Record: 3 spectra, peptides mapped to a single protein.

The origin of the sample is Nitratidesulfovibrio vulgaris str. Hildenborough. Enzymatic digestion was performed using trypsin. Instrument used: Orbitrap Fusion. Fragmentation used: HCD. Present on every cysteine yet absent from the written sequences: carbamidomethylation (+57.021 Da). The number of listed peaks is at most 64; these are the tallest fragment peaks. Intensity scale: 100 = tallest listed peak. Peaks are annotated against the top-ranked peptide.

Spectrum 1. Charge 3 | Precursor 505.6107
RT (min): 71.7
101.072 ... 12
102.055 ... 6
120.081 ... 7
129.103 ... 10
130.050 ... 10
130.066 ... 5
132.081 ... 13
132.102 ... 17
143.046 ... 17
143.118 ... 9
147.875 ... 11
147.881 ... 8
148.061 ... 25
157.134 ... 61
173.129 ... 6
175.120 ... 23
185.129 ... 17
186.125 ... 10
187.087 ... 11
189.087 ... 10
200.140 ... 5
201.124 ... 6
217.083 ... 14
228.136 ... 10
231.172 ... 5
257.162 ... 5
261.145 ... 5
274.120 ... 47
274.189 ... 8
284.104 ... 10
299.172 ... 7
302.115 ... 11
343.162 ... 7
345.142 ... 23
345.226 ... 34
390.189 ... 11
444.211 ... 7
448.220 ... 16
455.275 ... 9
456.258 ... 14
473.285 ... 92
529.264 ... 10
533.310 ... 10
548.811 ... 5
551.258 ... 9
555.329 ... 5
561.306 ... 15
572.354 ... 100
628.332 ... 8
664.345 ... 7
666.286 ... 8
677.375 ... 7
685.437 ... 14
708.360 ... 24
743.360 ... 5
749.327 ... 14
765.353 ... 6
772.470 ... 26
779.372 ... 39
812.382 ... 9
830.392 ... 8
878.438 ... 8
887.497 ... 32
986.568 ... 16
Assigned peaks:
- y1 +R, 175.12
- y2 +V, 274.19
- y3 +A, 345.23
- y4 +Q, 473.29
- y5 +V, 572.35
- y6 +I, 685.44
- y7 +S, 772.47
- y8 +D, 887.50
- y9 +V, 986.57
- b2 +AI, 185.13
- b5 +SEQ, 529.26
- b6 +V, 628.33
- b7 +D, 743.36
- b8 +S, 830.39
- y2-NH3, 257.16
- y4-H2O, 455.28
- y4-NH3, 456.26
- y5-NH3, 555.33
- y10-H2O^2, 548.81
- b8-H2O, 812.38
- a2, 157.13
- internal-IS-CO, 173.13
- internal-SE-CO, 189.09
- internal-QV-CO, 200.14
- internal-IS, 201.12
- internal-SE, 217.08
- internal-QV, 228.14
- internal-VQA, 299.17
- internal-QVD, 343.16
- internal-SEQ, 345.14
- internal-SEQV, 444.21
- Imm-Q, 101.07
- Imm-E, 102.06
Possible sequences:
#1 AISEQVDSIVQAVR (prob. 0.99)

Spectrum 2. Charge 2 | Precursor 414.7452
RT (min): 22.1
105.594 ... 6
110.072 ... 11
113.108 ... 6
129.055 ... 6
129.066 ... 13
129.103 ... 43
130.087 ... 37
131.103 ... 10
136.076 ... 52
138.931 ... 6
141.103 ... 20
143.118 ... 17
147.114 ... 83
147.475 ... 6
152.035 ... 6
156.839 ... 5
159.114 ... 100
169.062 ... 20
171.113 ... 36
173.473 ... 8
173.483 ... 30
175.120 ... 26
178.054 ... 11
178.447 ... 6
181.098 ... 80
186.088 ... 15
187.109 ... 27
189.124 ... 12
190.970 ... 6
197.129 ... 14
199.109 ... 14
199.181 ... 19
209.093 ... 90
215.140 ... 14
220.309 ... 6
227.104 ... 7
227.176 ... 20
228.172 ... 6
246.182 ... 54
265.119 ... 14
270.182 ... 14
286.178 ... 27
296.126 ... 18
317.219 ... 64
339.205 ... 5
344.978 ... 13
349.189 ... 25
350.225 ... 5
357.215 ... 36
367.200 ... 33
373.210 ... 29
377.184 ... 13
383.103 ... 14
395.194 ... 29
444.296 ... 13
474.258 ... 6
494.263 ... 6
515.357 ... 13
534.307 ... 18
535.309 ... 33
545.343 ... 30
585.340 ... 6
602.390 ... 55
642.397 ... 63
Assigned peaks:
- y1 +K, 147.11
- y2 +V, 246.18
- y3 +A, 317.22
- y5 +VV, 515.36
- y6 +S, 602.39
- y7^2 +P, 350.23
- b2 +EP, 227.10
- y1-H2O, 129.10
- y1-NH3, 130.09
- y2-H2O, 228.17
- b2-H2O, 209.09
- b3-H2O, 296.13
- b4-H2O, 395.19
- b5-H2O, 494.26
- a2, 199.11
- internal-VVA, 270.18
- internal-SVV, 286.18
- internal-SVVA, 357.22
Possible sequences:
#1 EPSVVAVK (prob. 0.99)

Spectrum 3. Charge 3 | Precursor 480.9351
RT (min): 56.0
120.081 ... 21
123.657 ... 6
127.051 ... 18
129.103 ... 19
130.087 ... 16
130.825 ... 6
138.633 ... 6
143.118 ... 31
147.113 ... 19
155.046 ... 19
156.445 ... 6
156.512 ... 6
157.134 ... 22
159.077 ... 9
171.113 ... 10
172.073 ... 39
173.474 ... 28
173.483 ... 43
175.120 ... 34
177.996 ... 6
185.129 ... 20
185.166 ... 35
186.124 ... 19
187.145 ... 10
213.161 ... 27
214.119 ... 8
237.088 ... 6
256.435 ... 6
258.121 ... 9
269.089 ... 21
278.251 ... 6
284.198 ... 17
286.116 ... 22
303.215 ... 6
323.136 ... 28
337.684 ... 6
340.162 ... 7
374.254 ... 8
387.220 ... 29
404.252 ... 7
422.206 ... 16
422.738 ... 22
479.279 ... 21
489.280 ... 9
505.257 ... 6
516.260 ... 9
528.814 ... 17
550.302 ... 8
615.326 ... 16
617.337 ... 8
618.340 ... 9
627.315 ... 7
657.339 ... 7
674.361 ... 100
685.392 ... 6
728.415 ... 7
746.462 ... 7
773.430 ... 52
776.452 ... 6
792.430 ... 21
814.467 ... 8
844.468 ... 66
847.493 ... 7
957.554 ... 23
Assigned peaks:
- y1 +R, 175.12
- y2 +K, 303.22
- y3 +A, 374.25
- y4 +D, 489.28
- y5 +Q, 617.34
- y6 +G, 674.36
- y6^2, 337.68
- y7 +V, 773.43
- y7^2, 387.22
- y8 +A, 844.47
- y8^2, 422.74
- y9 +L, 957.55
- y9^2, 479.28
- y10^2 +V, 528.81
- b2 +GN, 172.07
- b3 +N, 286.12
- y6-NH3, 657.34
- b2-NH3, 155.05
- b3-NH3, 269.09
- a3, 258.12
- internal-AV-CO, 143.12
- internal-LA-CO, 157.13
- internal-AV, 171.11
- internal-LA, 185.13
- internal-VL-CO, 185.17
- internal-NV-CO, 186.12
- internal-VL, 213.16
- internal-NV, 214.12
- internal-VLA, 284.20
Possible sequences:
#1 GNNVVLAVGQDAKR (prob. 0.99)

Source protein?
Cell shape-determining protein MreB (mreB-1, Q72DZ0).

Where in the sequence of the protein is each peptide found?
EPSVVAVK (38-45), GNNVVLAVGQDAKR (50-63), AISEQVDSIVQAVR (260-273).

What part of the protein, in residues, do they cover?
They cover 10% of the protein, 36 of its 346 residues.